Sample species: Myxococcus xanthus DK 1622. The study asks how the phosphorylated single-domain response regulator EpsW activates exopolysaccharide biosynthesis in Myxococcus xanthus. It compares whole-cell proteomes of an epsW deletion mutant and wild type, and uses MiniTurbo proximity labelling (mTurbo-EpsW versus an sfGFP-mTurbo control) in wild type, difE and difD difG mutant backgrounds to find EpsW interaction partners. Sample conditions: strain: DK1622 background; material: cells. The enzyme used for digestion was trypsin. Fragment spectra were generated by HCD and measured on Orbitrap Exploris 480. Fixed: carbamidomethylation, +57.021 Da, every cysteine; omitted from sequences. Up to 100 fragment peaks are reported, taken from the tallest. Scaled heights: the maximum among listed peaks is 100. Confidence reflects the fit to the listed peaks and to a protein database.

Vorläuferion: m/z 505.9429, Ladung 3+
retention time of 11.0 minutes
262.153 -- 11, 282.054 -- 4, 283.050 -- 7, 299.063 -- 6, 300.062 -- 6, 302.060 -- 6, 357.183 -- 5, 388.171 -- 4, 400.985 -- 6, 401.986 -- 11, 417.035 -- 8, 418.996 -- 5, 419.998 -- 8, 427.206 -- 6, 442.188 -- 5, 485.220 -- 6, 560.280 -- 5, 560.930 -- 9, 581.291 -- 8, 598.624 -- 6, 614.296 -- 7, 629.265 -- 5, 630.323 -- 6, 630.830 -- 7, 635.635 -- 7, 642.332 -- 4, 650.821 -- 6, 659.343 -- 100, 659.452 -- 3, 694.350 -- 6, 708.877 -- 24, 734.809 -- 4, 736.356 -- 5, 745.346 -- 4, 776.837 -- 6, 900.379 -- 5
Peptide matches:
  VVGVETERVEKDR - good
Modifications: none
Mass error: +1.1 ppm
Explained intensity: 44%
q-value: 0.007
Protein: Inner membrane protein YqiK (MXAN_3571, Q1D6G2)
Location: 310-322
Peak assignments:
- y9²⁺, 581.291
- y10²⁺, 630.830
- y11-NH3²⁺, 650.821
- y11²⁺, 659.343
- y12²⁺, 708.877